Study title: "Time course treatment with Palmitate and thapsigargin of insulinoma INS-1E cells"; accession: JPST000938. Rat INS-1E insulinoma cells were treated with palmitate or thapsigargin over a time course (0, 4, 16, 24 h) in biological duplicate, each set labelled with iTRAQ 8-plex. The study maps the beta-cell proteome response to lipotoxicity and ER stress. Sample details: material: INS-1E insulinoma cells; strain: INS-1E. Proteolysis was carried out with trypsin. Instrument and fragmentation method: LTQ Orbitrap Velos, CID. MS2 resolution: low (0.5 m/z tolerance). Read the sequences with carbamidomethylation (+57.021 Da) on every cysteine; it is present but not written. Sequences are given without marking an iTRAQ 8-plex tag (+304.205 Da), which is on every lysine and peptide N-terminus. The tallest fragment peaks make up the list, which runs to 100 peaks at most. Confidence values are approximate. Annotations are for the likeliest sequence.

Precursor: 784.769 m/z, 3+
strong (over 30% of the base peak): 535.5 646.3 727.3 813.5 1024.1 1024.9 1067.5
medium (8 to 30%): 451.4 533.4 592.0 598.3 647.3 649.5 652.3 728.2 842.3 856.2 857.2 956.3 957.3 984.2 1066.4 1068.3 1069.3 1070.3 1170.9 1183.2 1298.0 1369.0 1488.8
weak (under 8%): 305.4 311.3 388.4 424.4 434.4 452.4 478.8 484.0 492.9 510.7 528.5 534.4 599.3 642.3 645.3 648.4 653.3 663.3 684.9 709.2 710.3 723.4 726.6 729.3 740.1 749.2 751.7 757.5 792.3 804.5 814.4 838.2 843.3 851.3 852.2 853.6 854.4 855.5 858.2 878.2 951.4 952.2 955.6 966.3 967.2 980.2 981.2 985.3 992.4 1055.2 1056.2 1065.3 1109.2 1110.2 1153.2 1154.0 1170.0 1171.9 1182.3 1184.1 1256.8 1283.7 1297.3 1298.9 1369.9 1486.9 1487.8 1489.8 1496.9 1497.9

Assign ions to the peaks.
533.4,b2
534.4,b2 13C
535.5,b7²⁺
592.0,b8²⁺
598.3,y2
599.3,y2 13C
642.3,y8²⁺
646.3,b3
647.3,b3 13C
649.5,b9²⁺
709.2,y3-H2O
727.3,y3
728.2,y3 13C
813.5,b12²⁺
842.3,b5
843.3,b5 13C
856.2,y4
857.2,y4 13C
956.3,b6
957.3,b6 13C
966.3,y5-H2O
984.2,y5
985.3,y5 13C
1069.3,b7
1070.3,b7 13C
1496.9,b11
1497.9,b11 13C

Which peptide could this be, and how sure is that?
  EVIPVNILDAQEEM[+15.9949]K [near certain]

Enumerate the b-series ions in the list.
b2, b3, b5, b6, b7, b8, b9, b11 and b12.

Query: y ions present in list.
y2, y3, y4, y5 and y8.